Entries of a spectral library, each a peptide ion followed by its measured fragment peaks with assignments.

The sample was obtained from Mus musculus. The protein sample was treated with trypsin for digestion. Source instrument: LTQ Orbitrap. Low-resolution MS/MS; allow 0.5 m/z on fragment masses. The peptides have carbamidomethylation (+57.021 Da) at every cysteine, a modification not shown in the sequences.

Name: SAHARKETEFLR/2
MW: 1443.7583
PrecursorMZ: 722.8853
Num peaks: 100
261.10 9
271.17 9
278.08 24 b3-H2O
288.10 11 y2
295.98 35 b3
367.00 21 b4
391.05 7
418.13 12
419.21 10
435.17 92 y3
436.19 23 y3+i
445.33 9
481.16 30
506.25 17 b5-NH3
510.94 8
523.22 36 b5
524.34 10 b5+i
540.09 12
541.05 11
548.09 10
557.34 11
564.30 9 y4
576.12 7
579.25 11
595.33 11
605.07 8
608.24 9
609.12 8
614.43 9
621.60 23
622.34 11
634.36 7 b6-NH3
635.27 19
635.87 20
636.56 8
643.98 12 y10^2
647.28 8 y5-H2O
648.26 8
651.31 48 b6
652.24 23 b6+i
665.30 100 y5
666.25 38 y5+i
668.78 7
671.27 11
674.33 7
684.81 10
687.17 8
691.78 15
692.85 25
693.56 19
695.97 8
700.86 16
702.01 16
702.99 11
704.27 17
705.24 32
706.07 46
708.13 32
713.79 15 precursor-H2O^2
714.45 95
762.32 14 b7-H2O
763.47 15
776.27 23
777.36 15
780.39 47 b7
781.28 16 b7+i
794.32 28 y6
795.35 9 y6+i
798.48 7
863.52 7 b8-H2O
864.61 8
904.39 21 y7-H2O
905.38 12
922.44 77 y7
923.45 46 y7+i
924.59 15
966.64 9
975.59 10
976.45 11
982.62 8
1010.46 73 b9
1011.51 55 b9+i
1012.59 8
1018.65 14
1061.48 23 y8-NH3
1062.74 14
1089.64 10
1090.59 22
1132.49 33
1133.49 11
1157.34 12
1158.49 10
1242.50 25
1243.53 20
1244.62 11
1270.58 50 b11
1271.53 33 b11+i
1287.62 13
1288.66 19
1289.83 7
Chance of being right: 99%

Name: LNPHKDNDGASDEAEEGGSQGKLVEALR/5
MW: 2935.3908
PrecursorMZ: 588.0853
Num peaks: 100
187.18 14
201.17 8
213.07 5
215.04 41
216.05 10
227.22 5
228.11 8 b2
241.20 9
242.18 8
245.18 5
259.13 8
260.14 24
261.24 6
275.20 5
283.12 14
288.04 7
300.06 5
328.14 87
329.15 32
330.12 7
342.33 6
343.21 5
359.24 27 y3
373.25 27
374.19 10
376.29 8
396.21 6
413.36 22
414.36 5
423.41 6
424.42 6
436.64 5
440.16 5
441.19 29
442.26 16
443.17 12
443.96 6
456.24 10
460.33 7
474.34 6
483.52 5
486.38 5
488.31 66 y4
489.33 30
491.45 8
498.20 6
499.05 5
502.36 6
507.48 9 y9^2
515.36 5
517.42 6
528.30 5
531.93 6
543.32 17
544.28 8
545.26 9
549.23 5
552.12 7
556.90 6
558.29 6
560.21 6
561.37 6
566.35 9
569.30 24
570.34 65
571.26 36
572.24 15
574.97 10
578.67 7
579.35 28 y11^2
580.14 23
598.95 5
608.09 100 y12^2
609.09 28
632.95 7
663.71 12
672.62 73 y13^2
673.81 19
683.62 6
688.50 10
689.76 9
697.44 62 b13^2
698.32 16
718.97 6
723.92 12 b14-H2O^2
728.33 10
733.12 80 b14^2
733.97 18
737.17 22 y14^2
739.32 11
746.51 20
747.41 19
773.46 9
784.60 7
788.58 6
797.61 49 b15^2
798.48 10
801.59 11
868.43 9
964.64 7
Chance of being right: 99%

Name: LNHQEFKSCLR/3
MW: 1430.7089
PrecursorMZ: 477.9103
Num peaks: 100
175.25 7 y1
183.11 8
191.10 7
211.23 9 b2-NH3
222.17 6
225.22 7
228.16 8 b2
239.28 6
263.76 6
268.12 5
270.27 5
276.11 6
283.31 5
289.16 8
293.95 5
296.16 5
300.22 6
306.42 7
317.09 8
318.14 7
319.35 9
346.27 11
347.23 8
349.33 7
356.34 8
360.20 5
361.38 7
362.39 12
363.18 16
364.47 13
365.35 14 b3
371.05 11
374.25 12
375.22 6
377.32 7
379.34 10
380.24 6
383.11 9
385.13 9
388.19 5
389.38 5
390.15 7
391.24 34
392.29 25
393.42 7
394.75 8
402.02 9
402.73 9
403.52 22
404.45 12
405.64 22
406.27 11
407.55 8
413.81 7
416.36 12
417.26 10
418.30 16
419.27 10
420.20 6
421.16 7
423.20 6
428.51 7
430.31 5
431.26 6
432.20 8
433.28 12
434.33 15
435.36 7
439.97 13
442.46 21
447.40 9
448.27 30 y3
449.32 26
450.27 13
451.27 6
454.98 14
459.23 83
460.26 100
461.16 58
466.44 9
468.42 14
469.70 16
509.33 9
520.56 6
525.63 8
534.48 8 y8^2
535.42 59 y4
536.44 14 y4+i
537.35 9
603.07 44 y9^2
604.28 7
605.41 13
606.53 9
607.42 11
622.54 25 b5
623.53 6 b5+i
634.29 6
646.22 8
663.49 13 y5
813.67 6
Chance of being right: 98%

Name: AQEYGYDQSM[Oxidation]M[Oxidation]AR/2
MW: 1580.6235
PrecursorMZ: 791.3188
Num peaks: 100
240.91 7
247.13 8
257.14 6
272.24 10
283.06 6
285.12 7
299.64 9
319.31 13
329.27 19 b3
386.27 8
403.22 10
417.19 7
429.08 6
435.19 6
435.82 8 y7^2
447.08 15
461.13 7
472.15 7
491.82 16
492.53 13
495.45 10
518.46 6
523.22 11 y4-NH3
525.43 10
531.92 6
539.45 8
540.61 9
549.47 8
573.93 6
578.12 6
582.19 6
584.48 6
611.42 15
618.60 17
622.58 13
627.56 13
629.43 6
635.53 9
653.57 7
661.30 6
675.29 9
677.20 9
688.00 10
691.79 10 y11^2
695.53 30
701.31 8
711.14 13
712.47 13 b6
714.59 6
721.13 7
727.38 8
738.29 11 y6-NH3
739.46 21
740.61 23
743.21 14
744.26 12
746.19 20
747.86 6
753.19 11
754.10 8
755.26 37 y6
756.16 19 y6+i
757.46 43
761.09 6
761.77 29
764.09 13
772.77 19
773.59 49
774.55 43
827.36 29 b7
843.69 5
856.37 9
870.36 65 y7
871.49 20 y7+i
903.28 12
938.42 13 b8-NH3
955.58 6
1026.67 23
1033.55 18 y8
1042.45 8 b9
1046.81 10
1071.60 7
1073.38 7 y9-NH3
1075.88 6
1077.50 6
1090.53 100 y9
1091.73 21
1112.87 9
1133.97 10
1169.34 7
1189.50 22 b10
1234.88 6
1253.55 38 y10
1254.65 6 y10+i
1337.63 5
1364.52 7 y11-H2O
1372.42 6
1382.63 27 y11
1383.69 9 y11+i
1507.85 17
Chance of being right: 99%

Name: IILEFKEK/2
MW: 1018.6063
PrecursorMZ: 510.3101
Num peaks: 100
195.12 3
199.04 42 a2
200.10 7
211.07 3
212.13 3
225.65 3
227.05 28 b2
228.22 4
236.99 3
242.21 3
258.17 2
264.85 3
267.73 3
277.15 2
284.13 2
295.30 2
322.37 2 b3-H2O
323.23 4
324.15 3
325.27 4
327.22 2
329.20 4
338.25 3
340.30 4 b3
344.09 3
345.28 3
350.35 3
355.25 3
356.46 3
377.24 2
379.36 4
380.61 2
381.26 5
382.30 3
391.39 4
391.99 3
395.32 6
396.24 4
397.20 11 y6^2
398.23 2
404.42 4 y3
405.42 5
406.21 12
408.29 3
409.36 3
413.98 4
416.04 3
423.21 3
424.14 11
425.13 3
427.33 3
430.37 3
432.12 3
436.10 8
437.19 5
438.18 6
441.49 2
442.53 4
450.29 2
451.67 6
453.90 3
458.18 3
460.42 2
462.28 2
464.29 9
465.09 7
466.10 15
467.24 11
468.34 4
469.56 7
470.40 2
473.15 3
474.21 10
475.13 8
481.08 4
482.29 7
483.36 5
488.09 8
492.20 78
493.09 31
494.01 6
494.96 5
501.06 12
502.10 2
518.03 4
527.31 2
551.43 12 y4
552.45 5 y4+i
587.31 2
658.49 3
662.52 5
663.44 2
680.41 22 y5
681.55 7 y5+i
744.57 3 b6
775.62 5
793.40 100 y6
794.56 35 y6+i
873.55 3 b7
874.51 2 b7+i
Chance of being right: 99%